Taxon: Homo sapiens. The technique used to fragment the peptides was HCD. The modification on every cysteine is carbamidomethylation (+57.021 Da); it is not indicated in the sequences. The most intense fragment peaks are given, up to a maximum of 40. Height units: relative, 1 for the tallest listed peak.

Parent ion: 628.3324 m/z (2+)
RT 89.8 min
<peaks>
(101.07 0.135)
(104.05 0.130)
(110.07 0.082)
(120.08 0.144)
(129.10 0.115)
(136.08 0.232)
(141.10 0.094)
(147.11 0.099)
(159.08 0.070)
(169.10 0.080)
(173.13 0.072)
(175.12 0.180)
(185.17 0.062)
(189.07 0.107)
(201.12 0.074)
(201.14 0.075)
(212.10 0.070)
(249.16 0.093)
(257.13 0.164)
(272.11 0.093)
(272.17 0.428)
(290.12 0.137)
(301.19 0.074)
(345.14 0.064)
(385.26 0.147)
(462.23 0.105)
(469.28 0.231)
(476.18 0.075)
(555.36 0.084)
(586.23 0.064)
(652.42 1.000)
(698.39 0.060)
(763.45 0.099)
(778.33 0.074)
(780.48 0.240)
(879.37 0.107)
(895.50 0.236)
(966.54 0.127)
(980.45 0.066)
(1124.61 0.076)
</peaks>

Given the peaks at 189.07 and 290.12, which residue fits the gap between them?
A gap of 101.05 fits threonine (T), residue mass 101.05.

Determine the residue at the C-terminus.
Arginine (R).

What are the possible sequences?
{"MGTADQPGLIPR": 0.99}

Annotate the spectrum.
652.42 is y6, 272.17 is y2, 780.48 is y7, 895.50 is y8, 175.12 is y1, 385.26 is y3, 290.12 is b3, 101.07 is Imm-Q, 104.05 is Imm-M, 966.54 is y9, 189.07 is b2, 763.45 is y7-NH3, 272.11 is b3-H2O, 555.36 is y5, 1124.61 is y11, 476.18 is b5, 159.08 is int(GT), 586.23 is b6-H2O, 345.14 is int(GTAD)

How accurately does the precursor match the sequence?
The expected m/z is 628.3268, making the error +8.9 ppm.